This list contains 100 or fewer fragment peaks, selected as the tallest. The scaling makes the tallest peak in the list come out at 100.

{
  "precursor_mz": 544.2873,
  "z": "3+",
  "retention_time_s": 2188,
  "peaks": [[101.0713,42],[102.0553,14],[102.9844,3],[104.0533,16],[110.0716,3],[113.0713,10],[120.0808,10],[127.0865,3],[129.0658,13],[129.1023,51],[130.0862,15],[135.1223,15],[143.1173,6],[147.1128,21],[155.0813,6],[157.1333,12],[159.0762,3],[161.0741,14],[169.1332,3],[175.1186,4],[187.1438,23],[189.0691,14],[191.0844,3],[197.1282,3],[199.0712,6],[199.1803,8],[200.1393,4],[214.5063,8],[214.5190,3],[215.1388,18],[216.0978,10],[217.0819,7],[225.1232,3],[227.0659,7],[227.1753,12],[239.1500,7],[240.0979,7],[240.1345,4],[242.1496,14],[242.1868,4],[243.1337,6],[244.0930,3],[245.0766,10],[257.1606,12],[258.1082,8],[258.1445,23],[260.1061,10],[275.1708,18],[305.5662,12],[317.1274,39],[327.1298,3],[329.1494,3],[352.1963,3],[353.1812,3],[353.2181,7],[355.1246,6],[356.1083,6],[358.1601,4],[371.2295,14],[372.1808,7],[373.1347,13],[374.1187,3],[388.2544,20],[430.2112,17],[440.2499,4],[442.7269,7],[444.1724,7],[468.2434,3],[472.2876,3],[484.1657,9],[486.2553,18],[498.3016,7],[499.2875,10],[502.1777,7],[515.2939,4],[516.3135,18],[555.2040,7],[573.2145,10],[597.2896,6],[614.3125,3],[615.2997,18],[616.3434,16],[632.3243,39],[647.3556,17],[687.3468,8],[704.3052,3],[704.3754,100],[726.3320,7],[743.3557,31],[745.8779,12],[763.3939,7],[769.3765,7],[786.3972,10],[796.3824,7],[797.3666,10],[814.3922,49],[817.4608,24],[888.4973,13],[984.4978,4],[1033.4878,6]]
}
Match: KIEDEQALGMQLQK
ID confidence: 99%
PTMs: none | Molecular formula: C69H119N19O24S | Monoisotopic mass: 1629.8396 Da | Share of listed intensity explained: 71% | Bond coverage: 12 of 13 | Peptide ends: one end was not made by the enzyme
Labelled peaks: 147.1128 = y1, 275.1708 = y2, 388.2544 = y3, 516.3135 = y4, 647.3556 = y5, 704.3754 = y6, 817.4608 = y7, 888.4973 = y8, 242.1868 = b2, 371.2295 = b3, 486.2553 = b4, 615.2997 = b5, 743.3557 = b6, 372.1808 = b6²⁺, 814.3922 = b7, 984.4978 = b9, 129.1023 = y1-H2O, 130.0862 = y1-NH3, 257.1606 = y2-H2O, 258.1445 = y2-NH3, 498.3016 = y4-H2O, 499.2875 = y4-NH3, 687.3468 = y6-NH3, 353.2181 = b3-H2O, 468.2434 = b4-H2O, 597.2896 = b5-H2O, 726.3320 = b6-NH3, 796.3824 = b7-H2O, 797.3666 = b7-NH3, 786.3972 = a7, 161.0741 = internal-GM-CO, 189.0691 = internal-GM, 215.1388 = internal-IE-CO, 217.0819 = internal-ED-CO, 225.1232 = internal-IE-H2O, 227.0659 = internal-ED-H2O, 240.0979 = internal-EQ-H2O, 242.1496 = internal-QL, 243.1337 = internal-IE, 245.0766 = internal-ED, 258.1082 = internal-EQ, 260.1061 = internal-MQ, 317.1274 = internal-GMQ, 355.1246 = internal-DEQ-H2O, 356.1083 = internal-EDE-H2O, 358.1601 = internal-IED, 373.1347 = internal-DEQ, 374.1187 = internal-EDE, 430.2112 = internal-LGMQ, 444.1724 = internal-DEQA, 502.1777 = internal-EDEQ, 101.0713 = imm Q, 102.0553 = imm E, 104.0533 = imm M

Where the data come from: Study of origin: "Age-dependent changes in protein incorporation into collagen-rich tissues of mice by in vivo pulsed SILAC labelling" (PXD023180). The sample was prepared from Mus musculus. Recorded for this sample: treatment: pulsed SILAC heavy lysine diet. Protein digestion was performed with trypsin. Fragmentation was carried out by HCD.